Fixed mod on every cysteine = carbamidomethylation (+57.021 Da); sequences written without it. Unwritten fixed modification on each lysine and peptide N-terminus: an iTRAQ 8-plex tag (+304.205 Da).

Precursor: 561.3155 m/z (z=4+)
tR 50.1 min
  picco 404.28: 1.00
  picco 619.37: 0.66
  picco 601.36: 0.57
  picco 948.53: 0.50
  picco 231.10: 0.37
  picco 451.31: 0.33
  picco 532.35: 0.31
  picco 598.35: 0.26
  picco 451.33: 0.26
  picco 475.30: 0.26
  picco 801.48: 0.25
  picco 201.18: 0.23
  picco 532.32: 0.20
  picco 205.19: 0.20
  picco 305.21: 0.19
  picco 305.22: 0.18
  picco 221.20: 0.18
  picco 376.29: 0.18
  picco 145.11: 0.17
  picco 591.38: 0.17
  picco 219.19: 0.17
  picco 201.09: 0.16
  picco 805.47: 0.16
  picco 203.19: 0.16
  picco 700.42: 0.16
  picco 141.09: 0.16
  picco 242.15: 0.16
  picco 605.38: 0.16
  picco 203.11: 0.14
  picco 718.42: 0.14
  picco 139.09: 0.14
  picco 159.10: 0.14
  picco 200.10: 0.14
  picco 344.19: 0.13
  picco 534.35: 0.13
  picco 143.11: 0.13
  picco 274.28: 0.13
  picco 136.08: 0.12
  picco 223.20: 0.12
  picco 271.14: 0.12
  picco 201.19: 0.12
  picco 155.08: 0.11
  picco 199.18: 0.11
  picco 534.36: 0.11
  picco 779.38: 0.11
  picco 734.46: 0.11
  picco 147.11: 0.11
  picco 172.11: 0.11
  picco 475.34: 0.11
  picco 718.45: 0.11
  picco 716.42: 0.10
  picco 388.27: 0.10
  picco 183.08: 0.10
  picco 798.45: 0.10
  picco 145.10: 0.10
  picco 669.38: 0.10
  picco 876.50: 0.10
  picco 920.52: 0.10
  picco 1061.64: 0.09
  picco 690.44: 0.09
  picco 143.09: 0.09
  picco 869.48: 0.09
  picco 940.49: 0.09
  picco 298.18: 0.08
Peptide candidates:
* VAGSVTELIQAAEAM[Oxidation]K (0.99)
PTMs: oxidation on M15 | Mass error: -7.6 ppm | Matched intensity: 43% | Bonds covered: 10 of 15 | Protein's organism: Felis catus | Neutral mass: 2241.233 Da
Peak assignments: 376.29 = a1, 404.28 = b1, 451.31 = y1, 532.35 = b3, 598.35 = y2, 601.36 = b4-18, 605.38 = y3-64, 619.37 = b4, 669.38 = y3, 690.44 = a5, 700.42 = b5-18, 718.45 = b5, 801.48 = b6-18, 869.48 = y5, 876.50 = y6-64, 920.52 = a7, 940.49 = y6, 948.53 = b7

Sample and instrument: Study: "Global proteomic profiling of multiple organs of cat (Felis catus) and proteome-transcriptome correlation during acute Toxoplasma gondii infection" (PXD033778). The sample was taken from Felis catus. Sample conditions: time: 7 days post-infection. Proteins were cut into peptides with trypsin. Recorded on TripleTOF 5600.